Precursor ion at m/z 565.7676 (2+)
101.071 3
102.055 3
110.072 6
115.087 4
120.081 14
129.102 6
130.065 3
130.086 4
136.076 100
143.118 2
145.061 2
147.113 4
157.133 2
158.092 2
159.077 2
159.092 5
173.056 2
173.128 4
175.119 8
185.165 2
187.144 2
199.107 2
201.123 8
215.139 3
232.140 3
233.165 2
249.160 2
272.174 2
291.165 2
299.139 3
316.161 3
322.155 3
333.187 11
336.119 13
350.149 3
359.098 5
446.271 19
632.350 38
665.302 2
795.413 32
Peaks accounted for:
* 175.119 = y1 +R
* 232.140 = y2 +G
* 333.187 = y3 +T
* 446.271 = y4 +I
* 632.350 = y5 +W
* 795.413 = y6 +Y
* 173.056 = b2 +DG
* 336.119 = b3 +Y
* 158.092 = y1-NH3
* 316.161 = y3-NH3
* 145.061 = a2
* 159.077 = internal TG
* 187.144 = internal IT-CO
* 215.139 = internal IT
* 322.155 = internal YW-CO
* 350.149 = internal YW
* 136.076 = imm Y
* 159.092 = imm W
Shortlist: {"DGYYWITGR": "99%"}
Precursor mass error: +1.2 ppm | Explained intensity: 75% | Bonds covered: 7 of 8 | Observed mass: 1129.521 Da

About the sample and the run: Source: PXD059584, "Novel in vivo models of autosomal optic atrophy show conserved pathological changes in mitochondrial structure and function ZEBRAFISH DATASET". Origin (species): Danio rerio. Digestion was done with trypsin. Which instrument? Q Exactive. Processing: isotope clusters collapsed and converted to charge 1; other peaks left as measured.